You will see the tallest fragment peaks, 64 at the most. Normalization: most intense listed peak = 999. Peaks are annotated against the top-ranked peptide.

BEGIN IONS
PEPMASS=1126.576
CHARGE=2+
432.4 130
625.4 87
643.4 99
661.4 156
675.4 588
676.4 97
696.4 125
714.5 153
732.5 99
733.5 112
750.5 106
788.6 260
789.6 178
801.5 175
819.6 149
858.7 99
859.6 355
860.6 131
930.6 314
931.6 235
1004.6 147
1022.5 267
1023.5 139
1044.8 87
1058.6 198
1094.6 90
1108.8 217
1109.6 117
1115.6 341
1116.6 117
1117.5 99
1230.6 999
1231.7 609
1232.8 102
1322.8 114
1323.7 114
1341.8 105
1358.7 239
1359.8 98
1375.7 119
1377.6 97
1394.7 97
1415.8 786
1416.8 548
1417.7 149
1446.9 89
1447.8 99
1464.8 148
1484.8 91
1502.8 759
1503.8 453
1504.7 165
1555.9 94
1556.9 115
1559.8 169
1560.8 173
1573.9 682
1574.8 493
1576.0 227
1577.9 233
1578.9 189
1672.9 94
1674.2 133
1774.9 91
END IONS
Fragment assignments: y12 = 1230.6 | y14 = 1415.8 | y15 = 1502.8 | y16 = 1573.9 | y12 M+1 = 1231.7 | y6 = 675.4 | y14 M+1 = 1416.8 | y16 M+1 = 1574.8 | y15 M+1 = 1503.8 | y8 = 859.6 | y11 = 1115.6 | y9 = 930.6 | b10 = 1022.5 | y7 = 788.6 | y13 = 1358.7 | y9 M+1 = 931.6 | b16 = 1577.9 | y10 = 1058.6 | b16 M+1 = 1578.9 | b16-H2O = 1559.8 | b6-H2O = 661.4 | b8-H2O = 819.6 | b15 = 1464.8 | b10-H2O = 1004.6 | b10 M+1 = 1023.5 | y8 M+1 = 860.6 | y4 = 432.4 | b14-H2O = 1375.7 | y11 M+1 = 1116.6 | b13 = 1322.8 | b13 M+1 = 1323.7 | b7 = 750.5 | b7-H2O = 732.5 | b15-NH3 = 1447.8 | y13 M+1 = 1359.8 | y6 M+1 = 676.4 | y17 = 1672.9 | y15-H2O = 1484.8
Putative IDs:
  TLTYTVASGQN[Deamidated]GQAAINETALK [firm]
Mods: deamidation on N11; Theoretical neutral mass: 2251.1332 Da; Matched intensity: 77%; Bond coverage: 13 of 21; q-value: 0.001

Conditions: Species listed for the study: Bathymodiolus thermophilus and Bathymodiolus azoricus. Conditions of this sample: material: gill tissue. The protein sample was treated with trypsin for digestion. Fragment tolerance: 0.5 m/z.